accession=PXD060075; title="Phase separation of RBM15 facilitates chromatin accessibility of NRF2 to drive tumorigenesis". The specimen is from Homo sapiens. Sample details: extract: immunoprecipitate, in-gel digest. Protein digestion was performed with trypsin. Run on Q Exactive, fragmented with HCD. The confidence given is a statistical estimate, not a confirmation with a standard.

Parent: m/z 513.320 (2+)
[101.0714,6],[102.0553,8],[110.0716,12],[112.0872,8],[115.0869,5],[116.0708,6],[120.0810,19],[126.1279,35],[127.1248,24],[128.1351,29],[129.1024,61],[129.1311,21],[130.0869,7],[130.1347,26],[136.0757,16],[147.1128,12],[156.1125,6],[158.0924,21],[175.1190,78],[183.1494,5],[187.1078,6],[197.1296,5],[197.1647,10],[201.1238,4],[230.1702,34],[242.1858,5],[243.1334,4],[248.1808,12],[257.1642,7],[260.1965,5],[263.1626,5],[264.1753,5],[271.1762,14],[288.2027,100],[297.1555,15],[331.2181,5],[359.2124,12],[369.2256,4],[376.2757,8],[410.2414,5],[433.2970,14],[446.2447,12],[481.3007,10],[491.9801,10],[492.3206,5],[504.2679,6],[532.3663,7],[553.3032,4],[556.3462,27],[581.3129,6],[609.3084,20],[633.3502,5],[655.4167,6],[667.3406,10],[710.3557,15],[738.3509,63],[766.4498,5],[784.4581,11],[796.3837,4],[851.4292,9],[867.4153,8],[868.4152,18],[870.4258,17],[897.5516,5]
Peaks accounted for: 101.0714: Imm-Q | 102.0553: Imm-E | 129.1024: y1-H2O | 130.0869: y1-NH3 | 147.1128: y1 | 242.1858: b2 | 260.1965: y2 | 556.3462: y5 | 655.4167: y6 | 766.4498: b7 | 784.4581: y7 | 897.5516: y8
Assignment: KIEVPAQLK
How sure: 90%
Mods: none
Calculated monoisotopic mass: 1024.6281 Da
Intensity explained: 16%
Bonds covered: 6 of 8
From protein: Protein ELYS (AHCTF1, Q8WYP5)
Protein positions: 2133-2141